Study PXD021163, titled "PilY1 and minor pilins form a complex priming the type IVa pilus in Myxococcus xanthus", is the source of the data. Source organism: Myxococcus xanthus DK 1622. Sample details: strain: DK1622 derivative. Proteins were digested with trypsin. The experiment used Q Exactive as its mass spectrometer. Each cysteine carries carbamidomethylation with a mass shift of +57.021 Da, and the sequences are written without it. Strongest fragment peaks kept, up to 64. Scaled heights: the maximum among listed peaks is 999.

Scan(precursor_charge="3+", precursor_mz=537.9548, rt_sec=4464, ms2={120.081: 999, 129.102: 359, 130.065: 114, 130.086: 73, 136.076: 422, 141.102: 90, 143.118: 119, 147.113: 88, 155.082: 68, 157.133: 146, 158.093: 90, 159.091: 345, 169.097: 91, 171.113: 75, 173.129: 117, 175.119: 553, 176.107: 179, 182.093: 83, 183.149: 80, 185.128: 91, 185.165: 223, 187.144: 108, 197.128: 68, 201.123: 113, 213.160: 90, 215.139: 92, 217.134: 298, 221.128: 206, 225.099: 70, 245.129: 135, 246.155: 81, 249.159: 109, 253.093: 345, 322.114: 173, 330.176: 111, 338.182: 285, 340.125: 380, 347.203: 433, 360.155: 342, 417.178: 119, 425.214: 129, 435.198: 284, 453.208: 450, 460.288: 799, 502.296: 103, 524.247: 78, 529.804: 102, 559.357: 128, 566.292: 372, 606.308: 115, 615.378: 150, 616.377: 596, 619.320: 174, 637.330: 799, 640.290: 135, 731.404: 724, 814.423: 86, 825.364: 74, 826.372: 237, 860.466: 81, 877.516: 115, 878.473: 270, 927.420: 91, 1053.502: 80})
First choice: DHSIIAPFDGVITAR
Reliability: very strong, 99%
Modified residues: none; Formula: C72H114N20O22; Calculated mass: 1610.8417 Da; Precursor mass error: +0.6 ppm; Bond coverage: 13 of 14; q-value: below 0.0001; Protein: Efflux transporter, RND family, MFP subunit (MXAN_2968, Q1D846); Residues: 180-194; Species: Myxococcus xanthus; Neutral mass: 1610.843 Da
Annotation:
120.081 immonium F
141.102 AP-CO internal
157.133 IA-CO internal
158.093 y1-NH3
169.097 AP internal
173.129 SI-CO internal
175.119 y1
185.128 IA internal
185.165 VI-CO internal
187.144 IT-CO internal
197.128 IT-H2O internal
201.123 SI internal
213.160 VI internal
215.139 IT internal
217.134 PF-CO internal
225.099 a2
245.129 PF internal
246.155 y2
253.093 b2
322.114 b3-H2O
330.176 y3-NH3
338.182 HSI internal
340.125 b3
347.203 y3
360.155 PFD internal
417.178 PFDG internal
425.214 a4
435.198 b4-H2O
453.208 b4
460.288 y4
559.357 y5
566.292 b5
616.377 y6
619.320 b6-H2O
637.330 b6
731.404 y7
860.466 y8-H2O
878.473 y8
1053.502 b10